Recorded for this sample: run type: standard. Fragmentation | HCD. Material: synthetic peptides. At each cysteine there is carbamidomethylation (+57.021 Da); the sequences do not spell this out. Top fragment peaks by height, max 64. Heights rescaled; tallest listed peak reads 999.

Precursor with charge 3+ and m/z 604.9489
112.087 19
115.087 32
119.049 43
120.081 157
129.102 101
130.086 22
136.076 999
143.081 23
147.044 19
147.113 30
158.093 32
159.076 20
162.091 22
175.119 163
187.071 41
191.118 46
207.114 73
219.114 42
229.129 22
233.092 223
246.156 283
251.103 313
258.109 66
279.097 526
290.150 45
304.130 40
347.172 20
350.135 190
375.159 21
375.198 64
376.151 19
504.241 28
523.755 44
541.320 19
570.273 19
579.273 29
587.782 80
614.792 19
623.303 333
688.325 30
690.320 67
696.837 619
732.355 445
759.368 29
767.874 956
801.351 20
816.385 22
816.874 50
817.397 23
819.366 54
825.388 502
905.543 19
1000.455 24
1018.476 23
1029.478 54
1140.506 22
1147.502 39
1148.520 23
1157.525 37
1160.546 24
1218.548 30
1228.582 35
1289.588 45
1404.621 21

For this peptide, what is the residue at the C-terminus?
Arginine, i.e. R.

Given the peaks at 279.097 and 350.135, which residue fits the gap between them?
Here the gap is 71.038, a match for alanine (A) with its residue mass of 71.037.

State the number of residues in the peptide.
It contains 15 residues.

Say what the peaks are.
175.119 → y1+
246.156 → y2+
375.198 → y3+
504.241 → y4+
690.320 → y5+
819.366 → y6+
523.755 → y8++
587.782 → y9++
623.303 → y10++
696.837 → y11++
732.355 → y12++
767.874 → y13++
825.388 → y14++
279.097 → b2+
350.135 → b3+
158.093 → y1-NH3+
229.129 → y2-NH3+
801.351 → y6-H2O+
1029.478 → y8-NH3+
1157.525 → y9-NH3+
579.273 → y9-NH3++
1228.582 → y10-NH3+
614.792 → y10-NH3++
688.325 → y11-NH3++
816.385 → y14-H2O++
816.874 → y14-NH3++
251.103 → a2+
115.087 → internal AA-CO
143.081 → internal AA
159.076 → internal DA-CO
187.071 → internal DA
191.118 → internal AF-CO
219.114 → internal AF
258.109 → internal DAA
290.150 → internal AAF
347.172 → internal FAQ
112.087 → imm. R-NH3
120.081 → imm. F
136.076 → imm. Y

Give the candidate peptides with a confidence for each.
YDAAFAQAREWEEAR
Certainty: 0.99
Other candidates: n/a

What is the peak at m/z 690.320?
The peak at m/z 690.320 belongs to y5+, i.e. the last 5 residues (WEEAR), charge 1+.

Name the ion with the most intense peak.
mz=136.076; ion=imm. Y; description=the immonium ion of tyrosine

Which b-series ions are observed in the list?
b2 and b3.

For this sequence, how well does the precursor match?
Calc. m/z 604.9482, error +1.2 ppm.